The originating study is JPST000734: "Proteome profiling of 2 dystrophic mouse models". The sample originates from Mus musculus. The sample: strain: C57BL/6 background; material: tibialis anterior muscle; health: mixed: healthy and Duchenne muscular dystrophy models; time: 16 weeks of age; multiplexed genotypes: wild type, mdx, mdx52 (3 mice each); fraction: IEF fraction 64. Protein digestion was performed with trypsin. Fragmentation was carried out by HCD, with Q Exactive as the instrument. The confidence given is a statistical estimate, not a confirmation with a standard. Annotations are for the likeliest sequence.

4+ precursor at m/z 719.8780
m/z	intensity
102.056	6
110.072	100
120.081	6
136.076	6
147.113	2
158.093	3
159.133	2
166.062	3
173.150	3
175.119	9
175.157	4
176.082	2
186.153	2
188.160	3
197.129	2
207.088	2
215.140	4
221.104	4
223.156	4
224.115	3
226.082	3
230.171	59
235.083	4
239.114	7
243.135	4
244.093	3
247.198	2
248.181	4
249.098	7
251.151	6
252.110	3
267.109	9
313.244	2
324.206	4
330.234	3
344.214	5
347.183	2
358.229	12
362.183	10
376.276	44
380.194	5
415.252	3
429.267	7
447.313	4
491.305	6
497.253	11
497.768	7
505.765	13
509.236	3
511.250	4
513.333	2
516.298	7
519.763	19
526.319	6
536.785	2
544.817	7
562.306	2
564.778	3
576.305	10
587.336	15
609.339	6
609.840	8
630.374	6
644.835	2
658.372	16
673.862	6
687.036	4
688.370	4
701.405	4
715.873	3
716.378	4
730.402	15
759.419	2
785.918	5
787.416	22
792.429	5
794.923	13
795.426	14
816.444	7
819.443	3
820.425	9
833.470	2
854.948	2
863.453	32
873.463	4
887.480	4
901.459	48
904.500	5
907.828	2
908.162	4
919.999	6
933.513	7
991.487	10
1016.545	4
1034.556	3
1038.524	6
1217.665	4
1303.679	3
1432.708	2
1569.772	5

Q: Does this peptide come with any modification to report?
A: Yes. Present: a TMT 6/10/11-plex tag on the N-terminus and a TMT 6/10/11-plex tag on K22.

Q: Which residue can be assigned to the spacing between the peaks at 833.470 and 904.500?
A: That is a gap of 71.030, so it matches alanine (A) (residue mass 71.037).

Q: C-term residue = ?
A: Lysine (K)

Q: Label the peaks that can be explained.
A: 376.276 [y1 +K(tmt)] | 491.305 [y2 +D] | 324.206 [y3²⁺ +R] | 833.470 [y5 +GE] | 904.500 [y6 +A] | 544.817 [y8²⁺ +AL] | 1217.665 [y9 +E] | 609.339 [y9²⁺] | 673.862 [y10²⁺ +E] | 730.402 [y11²⁺ +L] | 794.923 [y12²⁺ +E] | 863.453 [y13²⁺ +H] | 919.999 [y14²⁺ +I] | 358.229 [b1 +(tmt)-Q] | 429.267 [b2 +A] | 516.298 [b3 +S] | 587.336 [b4 +A] | 658.372 [b5 +A] | 787.416 [b6 +E] | 901.459 [b7 +N] | 1038.524 [b8 +H] | 519.763 [b8²⁺] | 576.305 [b9²⁺ +I] | 644.835 [b10²⁺ +H] | 630.374 [y3-NH3] | 759.419 [y4-NH3] | 816.444 [y5-NH3] | 887.480 [y6-NH3] | 785.918 [y12-H2O²⁺] | 511.250 [b8-NH3²⁺] | 330.234 [a1] | 873.463 [a7] | 215.140 [int. EL-CO] | 223.156 [int. HI-CO] | 224.115 [int. NH-CO] | 226.082 [int. EN-H2O] | 239.114 [int. HE-CO] | 243.135 [int. EL] | 244.093 [int. EN] | 249.098 [int. HE-H2O] | 251.151 [int. HI] | 252.110 [int. NH] | 267.109 [int. HE] | 362.183 [int. IHE-H2O] | 380.194 [int. IHE] | 509.236 [int. HELE] | 102.056 [E immonium] | 110.072 [H immonium] | 230.171 [cleaved tag] | 609.840 [y9²⁺ 13C] | 795.426 [y12²⁺ 13C]

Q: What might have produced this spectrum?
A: (tmt)-QASAAENHIHELEEALAGERDK(tmt)
Est. probability: 99%

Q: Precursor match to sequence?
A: The calculated m/z comes out at 719.8780, for an error of 0.0 ppm.

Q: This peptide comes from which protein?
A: Lamin-B2 (Lmnb2, P21619), residues 305 to 326.

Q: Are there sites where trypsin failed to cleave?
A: 1, after R20.

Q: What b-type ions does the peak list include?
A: b1, b2, b3, b4, b5, b6, b7, b8, b9 and b10.